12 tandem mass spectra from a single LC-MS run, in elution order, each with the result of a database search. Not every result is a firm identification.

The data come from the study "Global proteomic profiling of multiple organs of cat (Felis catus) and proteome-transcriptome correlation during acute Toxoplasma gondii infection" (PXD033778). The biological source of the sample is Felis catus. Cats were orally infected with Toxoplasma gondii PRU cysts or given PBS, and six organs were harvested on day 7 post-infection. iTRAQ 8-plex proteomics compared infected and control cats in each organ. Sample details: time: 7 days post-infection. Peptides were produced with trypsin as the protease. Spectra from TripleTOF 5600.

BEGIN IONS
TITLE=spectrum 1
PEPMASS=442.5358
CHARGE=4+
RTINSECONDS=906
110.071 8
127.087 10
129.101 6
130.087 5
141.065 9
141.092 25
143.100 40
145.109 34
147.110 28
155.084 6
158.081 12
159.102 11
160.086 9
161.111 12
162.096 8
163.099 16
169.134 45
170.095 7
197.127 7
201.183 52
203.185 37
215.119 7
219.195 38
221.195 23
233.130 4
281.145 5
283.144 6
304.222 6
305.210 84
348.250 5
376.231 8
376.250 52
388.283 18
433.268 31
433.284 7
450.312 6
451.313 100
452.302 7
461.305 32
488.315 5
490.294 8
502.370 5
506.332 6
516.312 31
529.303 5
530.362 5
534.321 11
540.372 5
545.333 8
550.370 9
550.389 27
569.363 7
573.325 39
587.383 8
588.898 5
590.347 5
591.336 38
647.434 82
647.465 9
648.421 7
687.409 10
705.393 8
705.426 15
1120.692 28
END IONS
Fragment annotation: -
Best hit: not identified

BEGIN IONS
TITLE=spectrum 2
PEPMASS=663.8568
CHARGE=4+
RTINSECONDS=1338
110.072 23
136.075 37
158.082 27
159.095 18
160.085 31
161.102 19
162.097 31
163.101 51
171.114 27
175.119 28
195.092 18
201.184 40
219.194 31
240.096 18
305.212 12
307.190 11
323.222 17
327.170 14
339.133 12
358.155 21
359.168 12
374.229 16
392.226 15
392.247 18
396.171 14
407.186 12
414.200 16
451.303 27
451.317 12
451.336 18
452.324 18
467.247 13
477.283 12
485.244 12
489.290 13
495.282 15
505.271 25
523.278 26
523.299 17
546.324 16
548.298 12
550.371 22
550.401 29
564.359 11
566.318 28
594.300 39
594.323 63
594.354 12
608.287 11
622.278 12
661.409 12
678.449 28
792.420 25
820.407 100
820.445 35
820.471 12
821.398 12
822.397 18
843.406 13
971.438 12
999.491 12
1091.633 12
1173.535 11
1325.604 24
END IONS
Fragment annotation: tag ion (305.212), b1 (392.247), int PTQS (414.200), y1 (451.317), y6-NH3(2+) (489.290), a2 (495.282), b2-H2O (505.271), b2 (523.278), y7(2+) (546.324), a3 (566.318), b3 (594.323), y3-NH3 (661.409), y3 (678.449), a5 (792.420), b5 (820.407), y7 (1091.633)
Best hit: (itraq8)-SMAPEPTQSSAVAPSTQQVK(itraq8) (confidence 0.85)
Mass error: -2.6 ppm | Order taken from the database: P4-E5, P6-A13, P14-Q17, Q18-V19

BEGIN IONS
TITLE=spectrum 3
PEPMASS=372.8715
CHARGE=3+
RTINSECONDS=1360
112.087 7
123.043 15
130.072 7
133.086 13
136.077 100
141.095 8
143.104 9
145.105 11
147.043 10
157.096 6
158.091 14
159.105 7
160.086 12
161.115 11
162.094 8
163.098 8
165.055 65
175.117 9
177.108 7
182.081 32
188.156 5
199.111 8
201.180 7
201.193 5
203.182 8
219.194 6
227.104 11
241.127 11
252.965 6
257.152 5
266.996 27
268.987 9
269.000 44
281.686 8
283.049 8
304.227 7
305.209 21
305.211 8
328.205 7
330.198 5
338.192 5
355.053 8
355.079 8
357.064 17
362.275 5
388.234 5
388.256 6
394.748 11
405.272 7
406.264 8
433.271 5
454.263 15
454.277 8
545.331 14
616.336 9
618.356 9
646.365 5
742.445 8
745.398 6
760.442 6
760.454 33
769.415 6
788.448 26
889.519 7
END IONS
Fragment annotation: -
Best hit: not identified

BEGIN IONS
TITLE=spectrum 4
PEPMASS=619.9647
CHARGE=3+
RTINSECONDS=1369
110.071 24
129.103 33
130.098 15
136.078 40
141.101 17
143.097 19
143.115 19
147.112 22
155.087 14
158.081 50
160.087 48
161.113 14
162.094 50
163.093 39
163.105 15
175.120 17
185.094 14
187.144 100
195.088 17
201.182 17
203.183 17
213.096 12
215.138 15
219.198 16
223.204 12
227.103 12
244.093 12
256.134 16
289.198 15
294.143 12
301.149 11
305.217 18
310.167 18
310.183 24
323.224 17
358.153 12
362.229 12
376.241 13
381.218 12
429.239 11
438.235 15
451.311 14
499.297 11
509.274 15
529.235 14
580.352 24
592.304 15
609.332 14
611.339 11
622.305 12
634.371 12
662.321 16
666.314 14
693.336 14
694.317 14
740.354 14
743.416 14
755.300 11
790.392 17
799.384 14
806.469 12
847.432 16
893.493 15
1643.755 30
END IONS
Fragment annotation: y1 (175.120), y14-H2O(2+) (662.321), b6 (847.432)
Best hit: (itraq8)-DPGSSVSGTFGC(cam)LGGR (confidence 0.30)

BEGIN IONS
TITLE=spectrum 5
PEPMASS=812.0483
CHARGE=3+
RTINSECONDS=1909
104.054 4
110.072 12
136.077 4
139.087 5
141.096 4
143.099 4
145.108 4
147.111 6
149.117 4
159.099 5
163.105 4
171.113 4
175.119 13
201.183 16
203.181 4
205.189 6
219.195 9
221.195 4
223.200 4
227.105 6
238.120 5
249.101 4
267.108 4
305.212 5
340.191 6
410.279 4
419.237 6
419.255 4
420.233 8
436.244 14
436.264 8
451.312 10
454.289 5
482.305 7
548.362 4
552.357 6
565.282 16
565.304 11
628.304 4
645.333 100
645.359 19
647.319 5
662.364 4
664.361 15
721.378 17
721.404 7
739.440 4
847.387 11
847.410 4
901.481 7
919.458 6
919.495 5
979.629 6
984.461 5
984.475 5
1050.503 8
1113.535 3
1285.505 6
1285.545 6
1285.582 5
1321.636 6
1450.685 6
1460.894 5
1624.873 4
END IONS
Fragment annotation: -
Best hit: unknown

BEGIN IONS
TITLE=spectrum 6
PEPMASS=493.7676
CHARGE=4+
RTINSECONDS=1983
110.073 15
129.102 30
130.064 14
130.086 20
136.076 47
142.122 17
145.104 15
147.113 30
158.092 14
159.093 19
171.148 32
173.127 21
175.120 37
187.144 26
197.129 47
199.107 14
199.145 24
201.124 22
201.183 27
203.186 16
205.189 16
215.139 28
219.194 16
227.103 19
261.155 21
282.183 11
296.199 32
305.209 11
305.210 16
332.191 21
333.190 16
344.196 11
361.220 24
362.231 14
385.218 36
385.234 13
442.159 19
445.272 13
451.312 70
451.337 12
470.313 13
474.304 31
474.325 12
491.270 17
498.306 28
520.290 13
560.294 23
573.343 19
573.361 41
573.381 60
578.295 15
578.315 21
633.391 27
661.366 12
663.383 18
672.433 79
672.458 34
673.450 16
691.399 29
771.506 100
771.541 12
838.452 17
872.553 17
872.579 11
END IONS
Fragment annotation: tag ion (305.210), b1 (362.231), y1 (451.312), b2 (491.270), b3-H2O (560.294), b3 (578.315), b4 (691.399), b5 (838.452)
Best hit: (itraq8)-GESLFPNDDELK(itraq8) (confidence 0.60)

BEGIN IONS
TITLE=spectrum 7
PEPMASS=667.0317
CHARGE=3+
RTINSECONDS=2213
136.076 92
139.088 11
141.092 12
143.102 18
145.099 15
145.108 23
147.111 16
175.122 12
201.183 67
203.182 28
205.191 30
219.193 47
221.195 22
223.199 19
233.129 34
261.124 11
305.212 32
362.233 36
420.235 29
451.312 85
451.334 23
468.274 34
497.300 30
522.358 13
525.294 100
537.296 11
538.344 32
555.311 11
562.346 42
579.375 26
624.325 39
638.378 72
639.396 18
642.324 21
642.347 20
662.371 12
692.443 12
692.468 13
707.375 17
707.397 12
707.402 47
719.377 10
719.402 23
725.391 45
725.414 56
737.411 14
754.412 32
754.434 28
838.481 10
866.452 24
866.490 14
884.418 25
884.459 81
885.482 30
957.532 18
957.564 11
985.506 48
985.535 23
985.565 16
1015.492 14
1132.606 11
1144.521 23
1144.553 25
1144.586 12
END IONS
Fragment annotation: imm Y (136.076), tag ion (305.212), y1 (451.312), b1 (468.274), b2-H2O (537.296), b2 (555.311), y2-NH3 (562.346), y2 (579.375), b3-H2O (624.325), b3 (642.347), y3 (692.468), b4-H2O (737.411), b5-H2O (866.452), b5 (884.459), b6 (1015.492), b7 (1144.553)
Best hit: (itraq8)-YSSLEMEYLQK(itraq8) (confidence 0.90)
Mass error: +7.0 ppm | Order taken from the database: L4-E5

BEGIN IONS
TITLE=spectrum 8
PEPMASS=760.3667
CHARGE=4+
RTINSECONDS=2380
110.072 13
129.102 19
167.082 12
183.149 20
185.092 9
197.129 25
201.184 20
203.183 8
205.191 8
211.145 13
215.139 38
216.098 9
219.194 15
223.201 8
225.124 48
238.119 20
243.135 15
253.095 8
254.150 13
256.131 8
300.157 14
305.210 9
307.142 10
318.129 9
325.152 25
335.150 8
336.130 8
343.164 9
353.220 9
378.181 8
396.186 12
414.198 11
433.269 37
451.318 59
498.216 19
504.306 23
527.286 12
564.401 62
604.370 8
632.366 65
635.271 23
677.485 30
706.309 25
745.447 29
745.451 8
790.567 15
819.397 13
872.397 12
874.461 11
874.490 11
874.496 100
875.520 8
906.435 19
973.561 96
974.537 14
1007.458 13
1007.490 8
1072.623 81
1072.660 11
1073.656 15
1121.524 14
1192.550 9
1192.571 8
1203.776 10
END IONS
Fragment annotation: -
Best hit: no confident match

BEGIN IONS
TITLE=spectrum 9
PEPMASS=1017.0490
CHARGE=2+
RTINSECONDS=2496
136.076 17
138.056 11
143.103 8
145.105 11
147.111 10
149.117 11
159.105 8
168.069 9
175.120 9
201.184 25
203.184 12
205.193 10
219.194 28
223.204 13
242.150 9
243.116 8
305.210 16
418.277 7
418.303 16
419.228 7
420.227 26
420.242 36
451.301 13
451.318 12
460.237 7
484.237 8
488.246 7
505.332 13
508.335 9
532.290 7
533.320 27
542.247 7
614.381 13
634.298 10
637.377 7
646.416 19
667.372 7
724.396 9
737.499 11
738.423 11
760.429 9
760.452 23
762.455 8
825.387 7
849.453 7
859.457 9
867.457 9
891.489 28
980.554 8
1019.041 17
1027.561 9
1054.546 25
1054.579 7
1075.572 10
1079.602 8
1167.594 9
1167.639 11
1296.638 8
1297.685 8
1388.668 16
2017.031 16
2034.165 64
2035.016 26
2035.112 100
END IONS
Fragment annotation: -
Best hit: no reliable match

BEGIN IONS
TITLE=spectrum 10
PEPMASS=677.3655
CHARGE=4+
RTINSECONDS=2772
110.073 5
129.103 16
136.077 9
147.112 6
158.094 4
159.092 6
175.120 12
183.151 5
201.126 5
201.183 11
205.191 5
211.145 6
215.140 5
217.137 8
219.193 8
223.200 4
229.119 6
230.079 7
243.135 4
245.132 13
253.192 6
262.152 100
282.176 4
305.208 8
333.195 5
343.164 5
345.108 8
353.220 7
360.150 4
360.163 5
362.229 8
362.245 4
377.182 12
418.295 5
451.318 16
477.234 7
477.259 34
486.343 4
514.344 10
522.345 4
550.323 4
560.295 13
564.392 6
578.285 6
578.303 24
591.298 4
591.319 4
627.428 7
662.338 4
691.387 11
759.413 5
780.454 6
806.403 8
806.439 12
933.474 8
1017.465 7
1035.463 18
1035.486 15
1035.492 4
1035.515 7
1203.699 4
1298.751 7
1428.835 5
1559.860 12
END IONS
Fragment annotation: y2-NH3(2+) (282.176), y1 (451.318), a3 (550.323), b3-H2O (560.295), b3 (578.303), y8(2+) (591.298), b4 (691.387), y7-NH3 (1035.515)
Best hit: (itraq8)-ESGINIFFITVEGATENEK(itraq8) (confidence 0.55); or (itraq8)-SQGISLGALTFAHRVISDTADSR (confidence 0.05)

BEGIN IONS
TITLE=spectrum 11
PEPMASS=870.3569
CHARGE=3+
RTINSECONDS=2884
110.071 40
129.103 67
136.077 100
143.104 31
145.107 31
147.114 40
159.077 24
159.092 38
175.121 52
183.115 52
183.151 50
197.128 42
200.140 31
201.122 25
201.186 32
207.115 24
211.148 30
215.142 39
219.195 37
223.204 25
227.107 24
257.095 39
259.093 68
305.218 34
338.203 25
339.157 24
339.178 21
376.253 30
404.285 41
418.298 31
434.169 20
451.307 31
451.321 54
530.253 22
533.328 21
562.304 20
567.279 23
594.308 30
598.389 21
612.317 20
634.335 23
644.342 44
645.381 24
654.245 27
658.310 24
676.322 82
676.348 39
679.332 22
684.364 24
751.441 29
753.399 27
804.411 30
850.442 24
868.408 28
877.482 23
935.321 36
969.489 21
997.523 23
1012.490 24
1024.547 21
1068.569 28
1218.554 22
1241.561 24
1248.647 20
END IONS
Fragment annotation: -
Best hit: unknown

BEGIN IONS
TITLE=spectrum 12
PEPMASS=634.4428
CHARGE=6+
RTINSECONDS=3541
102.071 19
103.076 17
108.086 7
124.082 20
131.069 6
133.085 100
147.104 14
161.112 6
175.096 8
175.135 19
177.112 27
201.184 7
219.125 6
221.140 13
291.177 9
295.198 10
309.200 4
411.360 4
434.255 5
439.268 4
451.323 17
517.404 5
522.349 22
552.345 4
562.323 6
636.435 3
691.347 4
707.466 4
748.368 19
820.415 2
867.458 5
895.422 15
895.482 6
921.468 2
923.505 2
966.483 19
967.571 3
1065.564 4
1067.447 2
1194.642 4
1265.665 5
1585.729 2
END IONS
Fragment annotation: -
Best hit: unidentified